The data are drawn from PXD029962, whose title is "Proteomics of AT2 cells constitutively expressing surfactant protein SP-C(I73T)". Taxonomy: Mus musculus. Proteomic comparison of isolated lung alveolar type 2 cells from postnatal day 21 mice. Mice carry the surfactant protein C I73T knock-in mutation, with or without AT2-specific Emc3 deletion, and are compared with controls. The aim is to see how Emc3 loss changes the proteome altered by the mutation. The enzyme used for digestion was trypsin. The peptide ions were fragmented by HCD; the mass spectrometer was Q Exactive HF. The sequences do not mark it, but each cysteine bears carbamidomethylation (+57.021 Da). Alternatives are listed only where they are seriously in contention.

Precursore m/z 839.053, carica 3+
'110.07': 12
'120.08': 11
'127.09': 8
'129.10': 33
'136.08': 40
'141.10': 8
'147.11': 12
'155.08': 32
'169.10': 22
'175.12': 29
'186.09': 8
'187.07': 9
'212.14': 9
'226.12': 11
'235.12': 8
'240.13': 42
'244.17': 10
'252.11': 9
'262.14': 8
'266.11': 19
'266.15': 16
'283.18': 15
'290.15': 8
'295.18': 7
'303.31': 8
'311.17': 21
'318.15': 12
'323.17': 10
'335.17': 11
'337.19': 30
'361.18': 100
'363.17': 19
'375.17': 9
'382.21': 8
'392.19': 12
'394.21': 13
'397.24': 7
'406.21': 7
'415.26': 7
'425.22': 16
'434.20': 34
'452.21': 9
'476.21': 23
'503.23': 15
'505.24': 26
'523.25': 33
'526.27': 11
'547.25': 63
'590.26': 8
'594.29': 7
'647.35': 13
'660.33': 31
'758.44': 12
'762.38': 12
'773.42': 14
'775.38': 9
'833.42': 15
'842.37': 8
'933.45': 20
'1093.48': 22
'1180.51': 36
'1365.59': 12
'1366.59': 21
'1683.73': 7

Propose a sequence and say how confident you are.
#1 EGPPAAPAAAPGYGQSCCLIADGER (confidence 0.99)

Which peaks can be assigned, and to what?
- y1+, 175.12
- y3+, 361.18
- y4+, 476.21
- y5+, 547.25
- y6+, 660.33
- y7+, 773.42
- y8+, 933.45
- y9+, 1093.48
- y10+, 1180.51
- y12+, 1365.59
- b2+, 187.07
- b5+, 452.21
- b6+, 523.25
- b9+, 762.38
- b10+, 833.42
- b3-H2O+, 266.11
- b4-H2O+, 363.17
- b5-H2O+, 434.20
- b6-H2O+, 505.24
- int. GP-CO, 127.09
- int. PA-CO, 141.10
- int. GP, 155.08
- int. PA, 169.10
- int. GQ, 186.09
- int. APG, 226.12
- int. PAA, 240.13
- int. PPA, 266.15
- int. AAPA, 311.17
- int. PGY, 318.15
- int. GPPA, 323.17
- int. PPAA, 337.19
- int. PGYG, 375.17
- int. PGYGQ, 503.23
- int. PGYGQS, 590.26
- Y immonium, 136.08

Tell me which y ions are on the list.
y1, y3, y4, y5, y6, y7, y8, y9, y10 and y12.

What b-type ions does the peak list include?
b2, b5, b6, b9 and b10.

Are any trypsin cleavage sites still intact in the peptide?
Count: 0.